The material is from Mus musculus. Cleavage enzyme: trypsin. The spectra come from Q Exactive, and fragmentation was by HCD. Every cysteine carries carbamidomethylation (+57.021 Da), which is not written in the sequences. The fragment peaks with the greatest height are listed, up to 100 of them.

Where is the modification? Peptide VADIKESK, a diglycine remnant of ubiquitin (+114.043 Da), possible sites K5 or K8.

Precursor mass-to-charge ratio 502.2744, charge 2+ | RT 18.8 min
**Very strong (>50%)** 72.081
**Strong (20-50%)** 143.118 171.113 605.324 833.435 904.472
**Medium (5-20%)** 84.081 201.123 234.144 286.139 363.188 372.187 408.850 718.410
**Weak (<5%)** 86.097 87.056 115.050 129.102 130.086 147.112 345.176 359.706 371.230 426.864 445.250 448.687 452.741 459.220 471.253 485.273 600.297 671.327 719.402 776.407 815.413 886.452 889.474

The site of modification is K5; the peptide is VADIK(+114.04)ESK. The modification must be on K5, not on K8, to fit y1 at 147.112 and y2 at 234.144.

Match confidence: confident
Fragment assignments: 147.112 [y1]; 234.144 [y2]; 363.188 [y3]; 605.324 [y4]; 718.410 [y5]; 359.706 [y5 2+]; 833.435 [y6]; 904.472 [y7]; 452.741 [y7 2+]; 171.113 [b2]; 286.139 [b3]; 129.102 [y1-H2O]; 130.086 [y1-NH3]; 345.176 [y3-H2O]; 815.413 [y6-H2O]; 886.452 [y7-H2O]; 143.118 [a2]; 372.187 [internal-K(+114.04)E]; 459.220 [internal-K(+114.04)ES]; 471.253 [internal-DIK(+114.04)]; 485.273 [internal-IK(+114.04)E]; 600.297 [internal-DIK(+114.04)E]; 72.081 [V immonium]; 84.081 [K-NH3 immonium]; 86.097 [L/I immonium]